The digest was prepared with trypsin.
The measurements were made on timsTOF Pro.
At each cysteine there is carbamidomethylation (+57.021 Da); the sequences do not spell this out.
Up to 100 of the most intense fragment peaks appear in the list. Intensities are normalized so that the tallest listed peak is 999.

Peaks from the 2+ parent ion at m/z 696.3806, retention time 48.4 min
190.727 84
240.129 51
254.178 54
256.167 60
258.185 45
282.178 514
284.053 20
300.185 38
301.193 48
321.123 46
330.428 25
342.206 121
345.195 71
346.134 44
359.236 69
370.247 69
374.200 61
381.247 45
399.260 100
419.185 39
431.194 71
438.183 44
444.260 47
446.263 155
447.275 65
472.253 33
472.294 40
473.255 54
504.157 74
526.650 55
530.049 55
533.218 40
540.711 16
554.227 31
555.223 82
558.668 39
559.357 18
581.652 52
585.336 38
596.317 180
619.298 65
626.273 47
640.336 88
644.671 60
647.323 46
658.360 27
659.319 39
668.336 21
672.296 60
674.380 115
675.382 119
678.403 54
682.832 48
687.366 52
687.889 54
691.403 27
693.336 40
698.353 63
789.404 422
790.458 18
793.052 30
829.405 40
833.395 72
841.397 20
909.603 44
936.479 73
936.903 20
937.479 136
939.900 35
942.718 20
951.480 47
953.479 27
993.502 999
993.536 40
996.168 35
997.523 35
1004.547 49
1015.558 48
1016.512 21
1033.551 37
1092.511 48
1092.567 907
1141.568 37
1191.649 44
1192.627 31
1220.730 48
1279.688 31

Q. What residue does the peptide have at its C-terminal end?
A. Arginine [R].

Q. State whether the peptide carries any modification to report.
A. No.

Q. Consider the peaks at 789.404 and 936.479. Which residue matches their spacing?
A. Observed 147.075, residue mass 147.068, matched to phenylalanine (F).

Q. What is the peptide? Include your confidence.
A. ISVVGFDDISLAR
Certainty: very high
Could also be: -

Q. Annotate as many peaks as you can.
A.
mz,ion
993.502,y9
1092.567,y10
282.178,b3-H2O
789.404,y7
596.317,y11(2+)
674.380,y6
399.260,b4
936.479,y8
833.395,b8
359.236,y3
256.167,internal VVG
687.366,precursor-H2O(2+)
381.247,b4-H2O
1191.649,y11
585.336,b6-H2O
559.357,y5

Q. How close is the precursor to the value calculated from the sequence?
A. theoretical_mz=696.3801; error=+0.7 ppm.

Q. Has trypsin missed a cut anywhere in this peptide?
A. Missed sites: 0.